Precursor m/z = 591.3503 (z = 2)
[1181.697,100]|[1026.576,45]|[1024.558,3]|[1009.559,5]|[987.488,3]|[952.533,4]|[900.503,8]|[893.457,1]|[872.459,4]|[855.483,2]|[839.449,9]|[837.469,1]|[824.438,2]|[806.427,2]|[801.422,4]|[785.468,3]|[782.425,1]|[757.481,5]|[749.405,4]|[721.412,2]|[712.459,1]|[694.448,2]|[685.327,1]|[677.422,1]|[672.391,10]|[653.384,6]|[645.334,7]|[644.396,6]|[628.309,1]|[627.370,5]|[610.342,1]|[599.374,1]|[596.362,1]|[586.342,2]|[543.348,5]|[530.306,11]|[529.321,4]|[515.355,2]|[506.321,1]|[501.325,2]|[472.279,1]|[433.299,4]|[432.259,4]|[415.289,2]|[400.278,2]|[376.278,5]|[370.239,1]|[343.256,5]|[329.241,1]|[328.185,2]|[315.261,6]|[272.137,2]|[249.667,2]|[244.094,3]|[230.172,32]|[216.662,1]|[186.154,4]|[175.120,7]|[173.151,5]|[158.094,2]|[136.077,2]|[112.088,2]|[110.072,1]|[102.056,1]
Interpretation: [TMT6plex]-LGEGYGK[TMT6plex] 0.90
PTMs: a TMT 6/10/11-plex tag on the N-terminus and a TMT 6/10/11-plex tag on K7
Formula: C48[13C]8H90N10[15N]2O15
Monoisotopic mass: 1180.6858 Da
Precursor mass error: +0.2 ppm
Share of listed intensity explained: 51%
Protein match: Carbamoyl phosphate synthase small chain (carA, Q0K8X8)
Protein's organism: Cupriavidus necator
Neutral mass: 1180.686 Da
Assigned peaks: 1181.697 -> parent | 230.172 -> whole tag | 839.449 -> y6 | 315.261 -> a1 | 653.384 -> y4 | 343.256 -> b1 | 376.278 -> y1 | 433.299 -> y2 | 749.405 -> b5 | 529.321 -> b3 | 806.427 -> b6 | 415.289 -> y2-H2O | 586.342 -> b4 | 501.325 -> a3 | 400.278 -> b2 | 721.412 -> a5 | 136.077 -> immonium Y | 596.362 -> y3 | 102.056 -> immonium E | 782.425 -> y5

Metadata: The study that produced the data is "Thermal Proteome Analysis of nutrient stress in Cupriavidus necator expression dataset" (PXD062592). The biological material was derived from Cupriavidus necator H16. Recorded for this sample: strain: H16; material: cells. Protein digestion was performed with trypsin. The data come from Q Exactive. These are deconvoluted peaks, so an ion of higher charge, the precursor included, can appear at its 1+ m/z.